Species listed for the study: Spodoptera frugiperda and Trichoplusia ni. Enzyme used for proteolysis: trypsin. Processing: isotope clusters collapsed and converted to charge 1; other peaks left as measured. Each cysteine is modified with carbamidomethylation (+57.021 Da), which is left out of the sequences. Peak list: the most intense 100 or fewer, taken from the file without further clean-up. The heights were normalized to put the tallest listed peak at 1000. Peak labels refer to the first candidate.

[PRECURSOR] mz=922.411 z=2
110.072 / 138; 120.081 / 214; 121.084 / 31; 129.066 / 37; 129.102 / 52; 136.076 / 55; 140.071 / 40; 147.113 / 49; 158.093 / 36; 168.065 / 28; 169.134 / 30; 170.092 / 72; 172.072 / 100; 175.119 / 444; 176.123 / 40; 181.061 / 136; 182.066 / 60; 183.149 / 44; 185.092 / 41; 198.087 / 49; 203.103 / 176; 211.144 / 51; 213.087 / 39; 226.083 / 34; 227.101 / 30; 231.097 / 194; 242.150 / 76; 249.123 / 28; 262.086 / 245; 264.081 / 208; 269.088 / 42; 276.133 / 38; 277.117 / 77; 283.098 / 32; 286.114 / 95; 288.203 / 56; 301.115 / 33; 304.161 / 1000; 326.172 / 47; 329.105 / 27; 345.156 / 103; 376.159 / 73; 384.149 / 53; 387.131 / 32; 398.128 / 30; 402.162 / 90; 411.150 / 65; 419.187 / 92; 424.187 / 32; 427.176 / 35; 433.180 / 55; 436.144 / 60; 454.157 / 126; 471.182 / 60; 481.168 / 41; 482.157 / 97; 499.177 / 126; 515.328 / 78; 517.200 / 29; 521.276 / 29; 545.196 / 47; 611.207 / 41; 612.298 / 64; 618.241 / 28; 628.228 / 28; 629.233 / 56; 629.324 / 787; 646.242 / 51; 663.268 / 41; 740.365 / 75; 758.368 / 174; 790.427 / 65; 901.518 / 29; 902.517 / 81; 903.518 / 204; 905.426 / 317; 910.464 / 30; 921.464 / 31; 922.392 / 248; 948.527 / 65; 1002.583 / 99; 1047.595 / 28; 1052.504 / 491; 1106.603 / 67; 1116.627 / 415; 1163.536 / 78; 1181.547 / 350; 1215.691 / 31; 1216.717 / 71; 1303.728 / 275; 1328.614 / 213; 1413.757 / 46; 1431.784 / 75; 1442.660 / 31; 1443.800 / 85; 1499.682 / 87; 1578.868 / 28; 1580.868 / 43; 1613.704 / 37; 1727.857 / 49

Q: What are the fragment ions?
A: 304.161 (y2); 629.324 (y5); 1052.504 (y8); 175.119 (y1); 1181.547 (y9); 120.081 (imm F); 1328.614 (y10); 231.097 (b2); 203.103 (a2); 758.368 (y6); 499.177 (b5-NH3); 172.072 (NG internal); 286.114 (NGN internal); 419.187 (y3); 402.162 (b4); 1499.682 (y12); 1163.536 (y9-H2O); 277.117 (FE internal); 612.298 (y5-NH3); 433.180 (NGNF internal); 384.149 (b4-H2O); 211.144 (PI internal); 646.242 (b6-NH3); 326.172 (PID internal); 183.149 (PI-CO internal); 663.268 (b6); 176.123 (y1 iso1); 213.087 (b2-H2O); 158.093 (y1-NH3); 301.115 (ENG internal); 424.187 (FEF internal); 121.084 (imm F iso1); 1442.660 (y11); 227.101 (EP internal); 249.123 (FE-CO internal)

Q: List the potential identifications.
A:
1) TENGNFEFFEPIDER (0.99)

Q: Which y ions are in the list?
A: y1, y2, y3, y5, y6, y8, y9, y10, y11 and y12.

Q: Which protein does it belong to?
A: HEAT repeat-containing protein 5B isoform X1 (LOC118277822, A0A9R0E0S1, Spodoptera frugiperda), residues 1559 to 1573; it is shared, with other genes numbering 2.